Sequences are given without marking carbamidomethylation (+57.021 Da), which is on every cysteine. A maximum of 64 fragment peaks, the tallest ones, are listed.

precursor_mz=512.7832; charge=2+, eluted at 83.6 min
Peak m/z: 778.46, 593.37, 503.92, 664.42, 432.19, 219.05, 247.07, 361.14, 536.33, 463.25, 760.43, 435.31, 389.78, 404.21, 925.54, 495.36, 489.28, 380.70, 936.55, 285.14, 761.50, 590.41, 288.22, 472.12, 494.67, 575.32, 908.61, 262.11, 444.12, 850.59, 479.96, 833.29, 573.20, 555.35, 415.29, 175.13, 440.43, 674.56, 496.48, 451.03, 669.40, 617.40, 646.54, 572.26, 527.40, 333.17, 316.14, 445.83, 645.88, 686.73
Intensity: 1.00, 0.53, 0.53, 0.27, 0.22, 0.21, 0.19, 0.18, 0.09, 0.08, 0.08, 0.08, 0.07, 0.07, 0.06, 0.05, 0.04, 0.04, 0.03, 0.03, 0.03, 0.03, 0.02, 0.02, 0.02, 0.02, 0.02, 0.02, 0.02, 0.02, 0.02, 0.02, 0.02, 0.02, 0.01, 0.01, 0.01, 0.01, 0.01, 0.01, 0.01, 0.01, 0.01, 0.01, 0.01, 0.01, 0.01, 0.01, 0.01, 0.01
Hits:
#1 VFNAGTFLR [0.99]
Mods: none; Elemental formula: C48H73N13O12; Monoisotopic mass: 1023.5502 Da; Error: +1.6 ppm; Explained intensity: 89%; Bonds covered: 8 of 8; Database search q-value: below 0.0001; From protein: DUF1806 family protein (NWMN_0531, A0A0H3K6H0); Protein positions: 43-51; Protein's organism: Staphylococcus aureus; Neutral mass: 1023.552 Da; Residues the ladder does not order: none
Fragment annotation:
778.46	y_7
593.37	y_5
503.92	p-H2O^2+
664.42	y_6
432.19	b_4
219.05	a_2
247.07	b_2
361.14	b_3
536.33	y_4
463.25	y_8^2+
760.43	y_7-H2O
435.31	y_3
389.78	y_7^2+
404.21	a_4
925.54	y_8
489.28	b_5
380.70	y_7-H2O^2+
590.41	b_6
288.22	y_2
575.32	y_5-H2O
908.61	y_8-NH3
175.13	y_1

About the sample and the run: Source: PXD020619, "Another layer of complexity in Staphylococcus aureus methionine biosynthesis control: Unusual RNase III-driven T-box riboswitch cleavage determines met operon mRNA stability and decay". The origin of the sample is Staphylococcus aureus subsp. aureus str. Newman. Peptides were produced with trypsin as the protease. Peptide fragmentation: CID. Low-resolution MS/MS; allow 0.5 m/z on fragment masses.